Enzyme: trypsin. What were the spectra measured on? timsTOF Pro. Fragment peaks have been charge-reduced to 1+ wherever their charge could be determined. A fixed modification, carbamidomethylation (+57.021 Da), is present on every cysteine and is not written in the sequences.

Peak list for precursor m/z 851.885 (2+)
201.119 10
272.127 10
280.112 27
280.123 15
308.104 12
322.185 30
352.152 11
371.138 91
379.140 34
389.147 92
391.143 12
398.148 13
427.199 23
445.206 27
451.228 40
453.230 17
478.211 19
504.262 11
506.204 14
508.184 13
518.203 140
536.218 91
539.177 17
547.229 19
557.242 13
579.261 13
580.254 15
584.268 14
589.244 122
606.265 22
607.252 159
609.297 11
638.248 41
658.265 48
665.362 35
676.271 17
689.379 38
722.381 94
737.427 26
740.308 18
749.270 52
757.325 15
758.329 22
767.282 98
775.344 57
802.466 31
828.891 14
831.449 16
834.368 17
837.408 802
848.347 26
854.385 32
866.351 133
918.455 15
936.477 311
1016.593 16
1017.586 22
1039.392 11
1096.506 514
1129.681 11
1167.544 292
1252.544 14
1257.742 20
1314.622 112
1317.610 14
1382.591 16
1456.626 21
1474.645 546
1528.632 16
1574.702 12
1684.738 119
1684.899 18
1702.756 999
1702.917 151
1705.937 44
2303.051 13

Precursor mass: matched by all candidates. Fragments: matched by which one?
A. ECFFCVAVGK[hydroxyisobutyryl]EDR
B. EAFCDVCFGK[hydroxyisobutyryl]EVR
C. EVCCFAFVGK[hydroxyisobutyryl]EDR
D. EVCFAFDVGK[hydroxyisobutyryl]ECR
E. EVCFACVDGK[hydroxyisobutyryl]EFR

E, peptide EVCFACVDGK[hydroxyisobutyryl]EFR.

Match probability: 90%
Fragment ions:
y2	322.185
y3	451.228
y4	665.362
y5	722.381
y6	837.408
y7	936.477
y8	1096.506
y9	1167.544
y10	1314.622
y11	1474.645
b3	389.147
b4	536.218
b5	607.252
b6	767.282
b7	866.351
b12	1528.632
y11-H2O	1456.626
b3-H2O	371.138
b4-H2O	518.203
b5-H2O	589.244
b6-H2O	749.270
b7-H2O	848.347
a5	579.261
precursor	1702.756
CF-CO internal	280.112
CF internal	308.104
CFA internal	379.140
VCFA internal	478.211
CFAC internal	539.177